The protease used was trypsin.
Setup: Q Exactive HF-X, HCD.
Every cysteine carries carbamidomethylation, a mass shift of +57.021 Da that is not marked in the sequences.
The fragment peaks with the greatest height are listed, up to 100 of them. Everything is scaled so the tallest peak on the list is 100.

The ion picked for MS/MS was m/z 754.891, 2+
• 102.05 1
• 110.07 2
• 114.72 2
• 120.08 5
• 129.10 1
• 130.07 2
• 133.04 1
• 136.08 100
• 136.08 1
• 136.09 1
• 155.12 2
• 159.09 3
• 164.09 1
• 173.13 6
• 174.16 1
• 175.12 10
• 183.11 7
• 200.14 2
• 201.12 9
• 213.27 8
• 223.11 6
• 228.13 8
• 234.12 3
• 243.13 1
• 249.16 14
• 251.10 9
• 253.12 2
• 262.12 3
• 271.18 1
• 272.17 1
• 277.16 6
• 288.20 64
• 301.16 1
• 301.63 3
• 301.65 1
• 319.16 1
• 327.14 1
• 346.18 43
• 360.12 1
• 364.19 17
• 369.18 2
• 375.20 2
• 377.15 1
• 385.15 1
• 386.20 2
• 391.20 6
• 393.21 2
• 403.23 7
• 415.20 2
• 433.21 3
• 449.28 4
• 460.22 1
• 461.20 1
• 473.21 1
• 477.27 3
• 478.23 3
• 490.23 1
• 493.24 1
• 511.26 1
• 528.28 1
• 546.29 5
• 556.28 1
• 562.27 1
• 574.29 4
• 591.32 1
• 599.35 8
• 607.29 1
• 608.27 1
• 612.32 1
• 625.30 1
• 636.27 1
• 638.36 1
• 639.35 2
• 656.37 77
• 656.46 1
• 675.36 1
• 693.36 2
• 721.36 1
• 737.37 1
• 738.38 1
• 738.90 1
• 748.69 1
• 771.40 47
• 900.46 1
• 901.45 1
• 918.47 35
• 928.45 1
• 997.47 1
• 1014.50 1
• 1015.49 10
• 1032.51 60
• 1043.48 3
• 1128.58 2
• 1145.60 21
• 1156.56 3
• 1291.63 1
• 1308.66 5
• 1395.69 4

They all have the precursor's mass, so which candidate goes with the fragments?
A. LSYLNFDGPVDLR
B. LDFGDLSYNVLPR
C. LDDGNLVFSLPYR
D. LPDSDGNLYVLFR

Answer: A, LSYLNFDGPVDLR.

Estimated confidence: 99%
Ion assignments: immonium F (120.08), immonium Y (136.08), a2 (173.13), y1 (175.12), b2-H2O (183.11), LN-CO internal (200.14), b2 (201.12), SY-CO internal (223.11), LN internal (228.13), NF-CO internal (234.12), YL-CO internal (249.16), SY internal (251.10), NF internal (262.12), y2-NH3 (271.18), YL internal (277.16), y2 (288.20), b3-H2O (346.18), b3 (364.19), DGPV internal (369.18), LNF internal (375.20), NFD internal (377.15), y7++ (386.20), YLN internal (391.20), y3 (403.23), a4 (449.28), b4 (477.27), SYLN internal (478.23), LNFD internal (490.23), b5-NH3 (574.29), b5 (591.32), y5 (599.35), y6-H2O (638.36), y6-NH3 (639.35), y6 (656.37), b6-NH3 (721.36), b6 (738.38), y7 (771.40), y8-H2O (900.46), y8-NH3 (901.45), y8 (918.47), y9-H2O (1014.50), y9-NH3 (1015.49), y9 (1032.51), y10-NH3 (1128.58), y10 (1145.60), y11-NH3 (1291.63), y11 (1308.66), y12 (1395.69)